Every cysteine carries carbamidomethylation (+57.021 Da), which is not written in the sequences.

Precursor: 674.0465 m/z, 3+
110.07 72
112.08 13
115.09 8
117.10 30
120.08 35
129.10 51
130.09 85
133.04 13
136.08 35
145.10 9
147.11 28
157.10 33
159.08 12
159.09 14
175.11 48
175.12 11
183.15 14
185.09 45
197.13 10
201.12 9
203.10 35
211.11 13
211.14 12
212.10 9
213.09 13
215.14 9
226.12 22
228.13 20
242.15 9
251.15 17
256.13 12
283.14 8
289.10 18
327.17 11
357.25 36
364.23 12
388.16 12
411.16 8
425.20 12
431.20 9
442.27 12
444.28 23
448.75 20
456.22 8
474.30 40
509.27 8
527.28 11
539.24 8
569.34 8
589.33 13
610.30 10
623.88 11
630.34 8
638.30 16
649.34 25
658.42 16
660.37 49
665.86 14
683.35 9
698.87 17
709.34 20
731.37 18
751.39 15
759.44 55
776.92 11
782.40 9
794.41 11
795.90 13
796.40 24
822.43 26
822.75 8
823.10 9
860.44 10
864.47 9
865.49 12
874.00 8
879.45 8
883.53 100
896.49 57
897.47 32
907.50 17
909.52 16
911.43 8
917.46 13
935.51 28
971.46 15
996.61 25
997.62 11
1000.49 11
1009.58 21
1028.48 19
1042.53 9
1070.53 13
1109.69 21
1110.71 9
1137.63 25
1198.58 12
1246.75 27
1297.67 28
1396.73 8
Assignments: 147.11 (y1 +K); 357.25 (y3 +PL); 444.28 (y4 +S); 658.42 (y6 +TL); 883.53 (y8 +PQ); 442.27 (y8^2); 996.61 (y9 +I); 1109.69 (y10 +L); 1246.75 (y11 +H); 623.88 (y11^2); 874.00 (y15^2); 909.52 (y16^2 +A); 203.10 (b2 +TT); 911.43 (b8); 456.22 (b8^2); 129.10 (y1-H2O); 130.09 (y1-NH3); 865.49 (y15-NH3^2); 185.09 (b2-H2O); 256.13 (b3-H2O); 175.11 (a2); 327.17 (internal PQT); 364.23 (internal LHL); 388.16 (internal SNW); 527.28 (internal PQTLS); 110.07 (H immonium); 159.09 (W immonium)
Putative peptide: TTASNWLHLIPQTLSPLK
Confidence: 99%
Modified residues: none; Elemental formula: C93H150N24O26; Cleavages seen: 10 of 17; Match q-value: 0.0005; Protein's organism: Mus musculus; Precursor neutral mass: 2019.118 Da; Order taken from the database: S4-L7, P11-Q12, T13-L14, P16-L17

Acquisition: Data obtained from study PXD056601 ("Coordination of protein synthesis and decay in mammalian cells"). organism=Mus musculus. Protease for the digest: trypsin. MS/MS on Orbitrap Exploris 480, fragmentation by HCD.